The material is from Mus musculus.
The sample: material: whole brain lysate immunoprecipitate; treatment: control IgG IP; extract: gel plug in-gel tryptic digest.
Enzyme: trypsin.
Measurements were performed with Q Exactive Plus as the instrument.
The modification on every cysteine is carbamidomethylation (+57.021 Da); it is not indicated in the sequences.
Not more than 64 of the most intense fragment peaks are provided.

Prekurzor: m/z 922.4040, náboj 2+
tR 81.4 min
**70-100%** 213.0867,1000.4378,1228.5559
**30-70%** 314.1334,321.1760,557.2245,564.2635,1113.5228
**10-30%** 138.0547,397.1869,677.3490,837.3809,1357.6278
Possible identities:
1. SSPDTQDLYCLNESSK (90%)
Modified residues: only the fixed ones | Chemical formula: C75H118N20O32S | Monoisotopic mass: 1842.7942 Da | Mass error: -0.4 ppm | Intensity explained: 90% | Cleavages seen: 7 of 15 | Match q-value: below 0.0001 | Protein's organism: Mus musculus | Observed mass: 1842.793 Da
Assignments: 1000.4378 [y8], 213.0867 [internal PD], 1228.5559 [y10], 314.1334 [internal PDT], 321.1760 [y3], 564.2635 [y5], 557.2245 [internal PDTQD], 1113.5228 [y9], 837.3809 [y7], 677.3490 [y6]